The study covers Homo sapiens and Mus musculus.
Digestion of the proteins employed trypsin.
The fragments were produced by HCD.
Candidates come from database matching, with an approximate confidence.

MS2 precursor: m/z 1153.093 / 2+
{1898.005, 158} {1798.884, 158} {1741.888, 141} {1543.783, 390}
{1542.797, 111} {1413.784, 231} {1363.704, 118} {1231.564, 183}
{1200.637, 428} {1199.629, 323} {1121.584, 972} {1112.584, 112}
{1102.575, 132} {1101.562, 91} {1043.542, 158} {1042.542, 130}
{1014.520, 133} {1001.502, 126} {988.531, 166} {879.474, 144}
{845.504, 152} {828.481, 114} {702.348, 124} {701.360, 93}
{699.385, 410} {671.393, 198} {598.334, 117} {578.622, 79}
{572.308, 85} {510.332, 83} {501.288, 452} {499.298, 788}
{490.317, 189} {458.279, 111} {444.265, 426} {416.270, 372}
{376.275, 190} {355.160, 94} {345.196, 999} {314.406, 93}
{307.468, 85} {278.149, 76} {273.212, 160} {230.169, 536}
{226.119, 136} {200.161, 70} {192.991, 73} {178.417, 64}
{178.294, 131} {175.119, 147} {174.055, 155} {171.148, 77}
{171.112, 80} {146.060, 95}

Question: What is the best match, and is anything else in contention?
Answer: [TMT6plex]-DVGPTPM[Oxidation]YPPTYLEPGIGR
Probability: 99%

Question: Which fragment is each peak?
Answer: 345.196 b1 | 499.298 y5 | 230.169 intact tag | 501.288 b3 | 1200.637 y11 isotope | 444.265 b2 | 699.385 b5 | 416.270 a2 | 1199.629 y11 | 671.393 a5 | 1043.542 b8-CH4SO isotope | 175.119 y1 | 879.474 b7-CH4SO | 1102.575 y10 | 1042.542 b8-CH4SO | 598.334 b4 | 1542.797 y14-CH4SO | 572.308 internal PPTYL

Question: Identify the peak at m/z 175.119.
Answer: The ion y1 gives the peak at m/z 175.119; it corresponds to the last residue (R), charge 1+.